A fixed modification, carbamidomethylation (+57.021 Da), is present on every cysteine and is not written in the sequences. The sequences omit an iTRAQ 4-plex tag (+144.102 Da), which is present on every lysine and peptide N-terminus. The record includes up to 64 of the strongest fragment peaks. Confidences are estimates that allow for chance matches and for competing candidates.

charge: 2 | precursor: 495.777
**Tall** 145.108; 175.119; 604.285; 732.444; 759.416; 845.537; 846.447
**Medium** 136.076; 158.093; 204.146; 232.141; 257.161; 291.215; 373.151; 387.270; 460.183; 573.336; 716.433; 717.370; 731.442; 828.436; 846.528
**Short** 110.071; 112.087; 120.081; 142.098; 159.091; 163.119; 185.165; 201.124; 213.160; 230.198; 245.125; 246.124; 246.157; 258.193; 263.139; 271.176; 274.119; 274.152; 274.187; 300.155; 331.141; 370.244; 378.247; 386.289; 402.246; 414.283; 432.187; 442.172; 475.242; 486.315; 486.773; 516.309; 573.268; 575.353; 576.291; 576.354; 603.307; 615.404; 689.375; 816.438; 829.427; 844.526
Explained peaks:
y1 +R	175.119
y2 +V	274.187
y3 +I	387.270
y4 +E	516.309
y5 +G	573.336
y6 +W	759.416
b1 +S	232.141
b3 +WG	475.242
b4 +E	604.285
b5 +I	717.370
b6 +V	816.438
y1-NH3	158.093
y2-NH3	257.161
y3-NH3	370.244
a1	204.146
a4	576.291
a5	689.375
prec-H2O++	486.773
int(GEI)	300.155
int(WGE)	373.151
imm R-NH3	112.087
imm W	159.091
cleaved tag	145.108
ID: SWGEIVR, probability 99%
Mods: only the fixed ones; Molecular formula: C42[13C]3H71N12[15N]O12; Calculated monoisotopic mass: 989.5416 Da; Intensity explained: 46%; Backbone bonds with an ion: 6 of 6; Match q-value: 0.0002; Taxon: Mus musculus; Precursor neutral mass: 989.539 Da; Order taken from the database: none

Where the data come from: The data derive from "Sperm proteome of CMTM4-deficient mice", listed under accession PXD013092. Organism(s): Mus musculus. Recorded for this sample: material: sperm; itraq mix: Cmtm4 knockout and wild type. The protease here was trypsin. Instrument for these spectra: Q Exactive.